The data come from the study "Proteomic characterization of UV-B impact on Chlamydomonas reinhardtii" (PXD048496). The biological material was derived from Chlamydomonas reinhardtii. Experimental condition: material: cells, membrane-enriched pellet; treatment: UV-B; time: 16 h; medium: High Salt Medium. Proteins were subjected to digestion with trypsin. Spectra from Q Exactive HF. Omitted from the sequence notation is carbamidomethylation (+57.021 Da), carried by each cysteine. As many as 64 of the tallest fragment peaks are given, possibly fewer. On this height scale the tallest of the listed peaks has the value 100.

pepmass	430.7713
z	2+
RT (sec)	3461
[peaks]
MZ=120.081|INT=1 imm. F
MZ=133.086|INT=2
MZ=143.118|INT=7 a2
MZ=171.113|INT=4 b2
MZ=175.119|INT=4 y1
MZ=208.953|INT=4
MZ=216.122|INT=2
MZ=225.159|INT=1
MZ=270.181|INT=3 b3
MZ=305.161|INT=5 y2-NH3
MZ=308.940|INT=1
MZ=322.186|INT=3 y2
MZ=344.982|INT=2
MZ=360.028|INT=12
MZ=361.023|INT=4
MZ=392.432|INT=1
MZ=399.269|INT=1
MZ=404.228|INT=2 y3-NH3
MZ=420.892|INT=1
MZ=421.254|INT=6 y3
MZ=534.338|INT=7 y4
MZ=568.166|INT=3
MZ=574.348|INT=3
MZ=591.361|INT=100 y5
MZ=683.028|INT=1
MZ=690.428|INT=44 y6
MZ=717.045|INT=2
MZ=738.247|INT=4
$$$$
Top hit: GLVGLVFR
ID confidence: confident, 99%
Elemental formula: C41H69N11O9; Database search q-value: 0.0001; Protein match: Eukaryotic translation initiation factor 3 subunit C (CHLRE_04g217550v5, A0A2K3DTD5); Position in protein: 500-507; Organism: Chlamydomonas reinhardtii; Precursor neutral mass: 859.528 Da; Residues the ladder does not order: G1-L2